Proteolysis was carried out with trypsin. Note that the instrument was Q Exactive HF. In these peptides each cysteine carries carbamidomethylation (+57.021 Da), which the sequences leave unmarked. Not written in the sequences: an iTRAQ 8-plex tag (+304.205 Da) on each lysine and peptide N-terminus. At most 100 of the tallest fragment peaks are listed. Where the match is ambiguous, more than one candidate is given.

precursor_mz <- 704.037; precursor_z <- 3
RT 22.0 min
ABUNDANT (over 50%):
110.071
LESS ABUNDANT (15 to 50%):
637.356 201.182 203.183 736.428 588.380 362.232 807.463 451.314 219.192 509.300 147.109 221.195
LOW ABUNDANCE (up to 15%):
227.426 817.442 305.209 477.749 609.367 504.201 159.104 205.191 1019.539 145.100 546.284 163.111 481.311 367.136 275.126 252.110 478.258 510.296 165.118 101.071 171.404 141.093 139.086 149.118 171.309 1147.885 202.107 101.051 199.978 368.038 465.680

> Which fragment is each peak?
y1 +K: 451.314
y2 +H: 588.380
y4 +ND: 817.442
y5++ +H: 477.749
y6++ +H: 546.284
b1 +G: 362.232
b2 +F: 509.300
b3 +Q: 637.356
b4 +V: 736.428
b5 +A: 807.463
b7 +PD: 1019.539
a2: 481.311
a3: 609.367
int(HN): 252.110
int(HH): 275.126
int(HND): 367.136
imm Q: 101.071
imm H: 110.071
whole tag: 305.209

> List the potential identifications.
GFQVAPDHHNDHK (prob. 0.99)

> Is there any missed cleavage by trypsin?
Count: 0.

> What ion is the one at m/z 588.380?
m/z 588.380 is assigned as y2, that is, the last 2 residues (HK), charge 1+.

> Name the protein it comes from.
Cytoplasmic aconitate hydratase (ACO1, A0A452DUT2), residues 401 to 413; the same sequence is also encoded elsewhere (other genes: 2).